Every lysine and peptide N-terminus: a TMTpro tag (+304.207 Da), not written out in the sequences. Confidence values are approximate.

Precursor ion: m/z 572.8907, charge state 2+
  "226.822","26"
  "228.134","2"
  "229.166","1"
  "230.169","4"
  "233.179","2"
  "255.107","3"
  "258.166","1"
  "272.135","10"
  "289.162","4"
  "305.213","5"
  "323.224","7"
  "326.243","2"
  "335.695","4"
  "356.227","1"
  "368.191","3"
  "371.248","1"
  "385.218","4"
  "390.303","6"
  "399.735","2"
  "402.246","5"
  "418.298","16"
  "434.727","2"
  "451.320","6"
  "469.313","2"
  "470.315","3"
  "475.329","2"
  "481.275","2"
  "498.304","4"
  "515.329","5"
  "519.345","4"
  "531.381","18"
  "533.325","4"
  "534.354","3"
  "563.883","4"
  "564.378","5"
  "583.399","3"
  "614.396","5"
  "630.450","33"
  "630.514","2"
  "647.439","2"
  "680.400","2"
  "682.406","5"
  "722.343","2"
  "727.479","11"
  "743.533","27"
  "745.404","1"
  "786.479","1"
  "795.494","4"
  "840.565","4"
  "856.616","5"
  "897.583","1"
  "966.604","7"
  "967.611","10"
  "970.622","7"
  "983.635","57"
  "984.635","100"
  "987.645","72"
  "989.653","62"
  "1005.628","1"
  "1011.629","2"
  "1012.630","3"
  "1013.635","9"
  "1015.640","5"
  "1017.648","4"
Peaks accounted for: y2 at 289.162, y3 at 402.246, y4 at 515.329, y4^2+ at 258.166, y5 at 614.396, y6 at 727.479, b1 at 418.298, b2 at 531.381, b3 at 630.450, b4 at 743.533, b5 at 856.616, y2-NH3 at 272.135, y3-NH3 at 385.218, y4-NH3 at 498.304, a1 at 390.303, p-H2O^2+ at 563.883, p-NH3^2+ at 564.378, internal LVL at 326.243, cleaved tag at 305.213
Call: LLVLLNR, 0.60; else LLVILNR, 0.35
Neutral mass: 1143.767 Da

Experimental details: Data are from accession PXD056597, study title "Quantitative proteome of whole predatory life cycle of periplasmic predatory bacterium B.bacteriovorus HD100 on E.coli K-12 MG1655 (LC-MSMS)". Material from Bdellovibrio bacteriovorus HD100 was analysed. The sample: strain: HD100 and K-12 MG1655; material: cell pellet; genotype: wild type; medium: Ca/HEPES buffer. Proteolytic enzyme: trypsin. The instrument in this experiment was Orbitrap Fusion Lumos.